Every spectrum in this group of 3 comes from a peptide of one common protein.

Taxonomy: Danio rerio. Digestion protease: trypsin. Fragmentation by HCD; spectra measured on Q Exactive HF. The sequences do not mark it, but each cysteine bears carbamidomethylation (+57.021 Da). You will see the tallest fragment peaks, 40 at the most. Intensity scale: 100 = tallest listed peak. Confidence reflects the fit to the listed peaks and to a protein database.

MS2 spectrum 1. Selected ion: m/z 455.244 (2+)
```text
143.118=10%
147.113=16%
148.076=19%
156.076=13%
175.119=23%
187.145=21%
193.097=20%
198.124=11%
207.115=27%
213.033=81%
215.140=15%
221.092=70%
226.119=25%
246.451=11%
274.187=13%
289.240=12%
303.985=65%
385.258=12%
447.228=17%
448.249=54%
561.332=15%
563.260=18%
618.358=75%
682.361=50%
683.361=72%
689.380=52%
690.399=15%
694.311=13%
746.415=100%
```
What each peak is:
175.119,y1
193.097,a2
221.092,b2
274.187,y2
448.249,y4
561.332,y5
618.358,y6
746.415,y8
Shortlist:
  YGAGLSSVR (confidence 0.99)

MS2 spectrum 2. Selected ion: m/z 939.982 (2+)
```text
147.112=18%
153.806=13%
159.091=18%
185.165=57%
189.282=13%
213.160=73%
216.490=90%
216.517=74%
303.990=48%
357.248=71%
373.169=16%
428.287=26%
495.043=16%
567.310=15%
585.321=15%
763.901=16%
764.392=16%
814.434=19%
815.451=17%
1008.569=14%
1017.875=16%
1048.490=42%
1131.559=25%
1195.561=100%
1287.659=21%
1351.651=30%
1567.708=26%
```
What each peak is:
147.112,y1
185.165,a2
213.160,b2
357.248,y3
373.169,int VTDG
428.287,y4
567.310,b6-H2O
585.321,b6
814.434,y8
1048.490,y10
1131.559,y11-CH4SO
1195.561,y11
1287.659,y13-CH4SO
1351.651,y13
1567.708,y15
Shortlist:
  LVVTDGVFSM[+15.9949]DGDVAPLK (confidence 0.99)

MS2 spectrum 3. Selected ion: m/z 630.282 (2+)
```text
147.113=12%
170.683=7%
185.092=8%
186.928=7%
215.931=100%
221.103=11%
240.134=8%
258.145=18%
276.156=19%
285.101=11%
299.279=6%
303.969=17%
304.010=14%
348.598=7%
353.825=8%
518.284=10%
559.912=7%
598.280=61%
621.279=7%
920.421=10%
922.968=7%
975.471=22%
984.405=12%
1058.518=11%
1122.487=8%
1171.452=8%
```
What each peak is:
147.113,y1
221.103,b2-CH4SO
258.145,y2-H2O
276.156,y2
285.101,b2
518.284,y4
598.280,prec-CH4SO^2
621.279,prec-H2O^2
975.471,y8
984.405,b8
1122.487,y9
Shortlist:
  HM[+15.9949]DLNDLEEK (confidence 0.99)

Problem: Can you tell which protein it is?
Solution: 2-amino-3-ketobutyrate coenzyme A ligase, mitochondrial (gcat, Q6NWC4).

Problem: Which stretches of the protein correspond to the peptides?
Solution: YGAGLSSVR (134-142), HMDLNDLEEK (217-226), LVVTDGVFSMDGDVAPLK (237-254).

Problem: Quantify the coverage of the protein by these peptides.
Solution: 8% coverage, from 37 of 458 residues.